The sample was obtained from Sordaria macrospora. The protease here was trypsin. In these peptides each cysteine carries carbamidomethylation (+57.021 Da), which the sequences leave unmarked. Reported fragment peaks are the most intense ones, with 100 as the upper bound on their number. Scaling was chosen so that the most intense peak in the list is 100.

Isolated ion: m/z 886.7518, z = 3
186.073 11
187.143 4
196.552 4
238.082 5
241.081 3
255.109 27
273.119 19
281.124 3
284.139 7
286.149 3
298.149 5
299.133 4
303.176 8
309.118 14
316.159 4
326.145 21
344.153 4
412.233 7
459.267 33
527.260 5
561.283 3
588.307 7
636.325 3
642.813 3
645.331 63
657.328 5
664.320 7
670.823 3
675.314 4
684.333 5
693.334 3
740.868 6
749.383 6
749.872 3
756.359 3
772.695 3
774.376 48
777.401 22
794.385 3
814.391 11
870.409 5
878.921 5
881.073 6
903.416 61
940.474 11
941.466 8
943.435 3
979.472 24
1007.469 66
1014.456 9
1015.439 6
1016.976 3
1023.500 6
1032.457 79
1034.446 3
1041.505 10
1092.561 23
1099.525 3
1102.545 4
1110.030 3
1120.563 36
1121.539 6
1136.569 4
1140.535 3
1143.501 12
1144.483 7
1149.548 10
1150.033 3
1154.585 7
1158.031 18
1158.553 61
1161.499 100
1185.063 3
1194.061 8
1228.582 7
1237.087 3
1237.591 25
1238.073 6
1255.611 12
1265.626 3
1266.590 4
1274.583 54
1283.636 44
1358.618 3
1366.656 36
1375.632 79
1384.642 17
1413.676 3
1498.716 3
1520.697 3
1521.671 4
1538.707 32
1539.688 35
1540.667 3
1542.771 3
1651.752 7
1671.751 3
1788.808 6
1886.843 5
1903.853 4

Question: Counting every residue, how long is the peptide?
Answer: It has 23 residues.

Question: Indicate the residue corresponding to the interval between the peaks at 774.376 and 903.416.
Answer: Between the peaks lies a gap of 129.040, matching glutamate (E), for which the residue mass is 129.043.

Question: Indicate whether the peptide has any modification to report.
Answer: Modifications to report: none.

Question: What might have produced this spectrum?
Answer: GQSAPWKDHLYTLEEEEGEGVQR - near certain

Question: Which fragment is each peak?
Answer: b3-H2O at 255.11, b3 at 273.12, internal PW at 284.14, y2-NH3 at 286.15, y2 at 303.18, a4 at 316.16, b4-H2O at 326.15, b4 at 344.15, internal PWK at 412.23, y4 at 459.27, internal PWKD at 527.26, y5 at 588.31, y6 at 645.33, internal PWKDH at 664.32, b12-NH3(2+) at 684.33, b13-NH3(2+) at 740.87, b13(2+) at 749.38, y7-H2O at 756.36, y7 at 774.38, internal PWKDHL at 777.40, b8 at 870.41, precursor-NH3(3+) at 881.07, y8 at 903.42, y16-H2O(2+) at 943.44, a9 at 979.47, b9 at 1007.47, y9-H2O at 1014.46, y9-NH3 at 1015.44, y9 at 1032.46, a10 at 1092.56, b10-H2O at 1102.55, b10 at 1120.56, y10-H2O at 1143.50, y10-NH3 at 1144.48, y19-NH3(2+) at 1149.55, y19(2+) at 1158.03, y10 at 1161.50, y20-NH3(2+) at 1185.06, y21-NH3(2+) at 1228.58, y21(2+) at 1237.09, b11-H2O at 1265.63, b11-NH3 at 1266.59, y11 at 1274.58, b11 at 1283.64, y12-NH3 at 1358.62, b12-H2O at 1366.66, y12 at 1375.63, b12 at 1384.64, y13-H2O at 1520.70, y13-NH3 at 1521.67, y13 at 1538.71, y14 at 1651.75, y15 at 1788.81, y16-NH3 at 1886.84, y16 at 1903.85

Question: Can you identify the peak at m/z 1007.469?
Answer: m/z 1007.469 is assigned as b9, that is, the first 9 residues (GQSAPWKDH), charge 1+.

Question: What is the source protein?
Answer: MYG1 protein (SMACR_06284, A0A8S9A3L3), residues 251 to 273.